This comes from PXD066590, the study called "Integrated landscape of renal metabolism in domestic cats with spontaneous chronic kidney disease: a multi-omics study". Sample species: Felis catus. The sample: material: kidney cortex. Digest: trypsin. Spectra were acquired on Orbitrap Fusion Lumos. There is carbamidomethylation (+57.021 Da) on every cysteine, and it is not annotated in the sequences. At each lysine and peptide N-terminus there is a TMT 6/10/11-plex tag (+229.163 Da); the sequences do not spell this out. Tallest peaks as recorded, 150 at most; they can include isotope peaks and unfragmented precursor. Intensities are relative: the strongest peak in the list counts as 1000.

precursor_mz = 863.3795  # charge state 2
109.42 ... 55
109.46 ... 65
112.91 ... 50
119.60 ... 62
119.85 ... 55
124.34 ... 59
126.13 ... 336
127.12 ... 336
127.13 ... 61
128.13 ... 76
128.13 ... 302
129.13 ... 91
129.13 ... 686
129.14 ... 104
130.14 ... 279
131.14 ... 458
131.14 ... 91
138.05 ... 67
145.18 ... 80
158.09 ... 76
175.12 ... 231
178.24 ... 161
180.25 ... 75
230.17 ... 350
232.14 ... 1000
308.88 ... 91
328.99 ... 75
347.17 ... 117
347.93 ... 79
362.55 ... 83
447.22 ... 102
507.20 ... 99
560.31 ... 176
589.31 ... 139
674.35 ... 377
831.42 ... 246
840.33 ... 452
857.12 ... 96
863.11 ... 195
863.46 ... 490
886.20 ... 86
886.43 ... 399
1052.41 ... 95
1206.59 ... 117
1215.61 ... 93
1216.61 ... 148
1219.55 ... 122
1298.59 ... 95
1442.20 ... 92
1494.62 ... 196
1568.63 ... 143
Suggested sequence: GCLNPDGFECN(+0.98)GR
Chance of being right: 0.99
Chemical formula: C67[13C]4H109N20[15N]O25S2; Mass error: -0.3 ppm; Intensity explained: 69%; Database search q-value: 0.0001; Protein match: Integrin beta (ITGB2, A0ABI7ZVN3); Protein's organism: Felis catus; Residues the ladder does not order: G1-C2, P5-D6, G7-E9
Annotated peaks:
y2: 232.14
reporter ion: 129.13
reporter ion: 131.14
y7: 840.33
b6: 886.43
b4: 674.35
cleaved tag: 230.17
reporter ion: 126.13
reporter ion: 127.12
reporter ion: 128.13
reporter ion: 130.14
y1: 175.12
b11: 1494.62
b3: 560.31
b9: 1219.55
y3: 347.17
reporter ion: 129.14
b2: 447.22
y4: 507.20
y9: 1052.41
reporter ion: 131.14
reporter ion: 129.13
reporter ion: 128.13
y1-NH3: 158.09
reporter ion: 127.13